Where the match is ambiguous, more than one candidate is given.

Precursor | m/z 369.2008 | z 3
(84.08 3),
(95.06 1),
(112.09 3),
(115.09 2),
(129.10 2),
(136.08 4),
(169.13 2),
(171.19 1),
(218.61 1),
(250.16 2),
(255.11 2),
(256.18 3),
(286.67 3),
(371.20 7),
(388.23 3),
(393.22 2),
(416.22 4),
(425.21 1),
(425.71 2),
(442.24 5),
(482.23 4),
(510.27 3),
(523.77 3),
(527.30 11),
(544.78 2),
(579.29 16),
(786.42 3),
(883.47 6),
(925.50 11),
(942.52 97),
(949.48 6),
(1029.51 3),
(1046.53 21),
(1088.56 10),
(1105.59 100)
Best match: RVDRPGSRY - 0.99
Share of listed intensity explained: 46%
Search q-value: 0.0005
Taxon: Homo sapiens
Precursor neutral mass: 1104.581 Da
Stretches of unproven order: S7-Y9
Marked peaks:
ion	m/z
y3	425.21
y4	482.23
y5	579.29
y7^2	425.71
y8	949.48
b2	256.18
b3	371.20
b4	527.30
b4-NH3	510.27
prec	1105.59
imm. R-NH3	112.09
imm. Y	136.08

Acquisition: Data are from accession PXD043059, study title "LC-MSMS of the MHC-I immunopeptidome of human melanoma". Sample origin: Homo sapiens. Which protease was used? None; the peptides were measured undigested. Source instrument: orbitrap.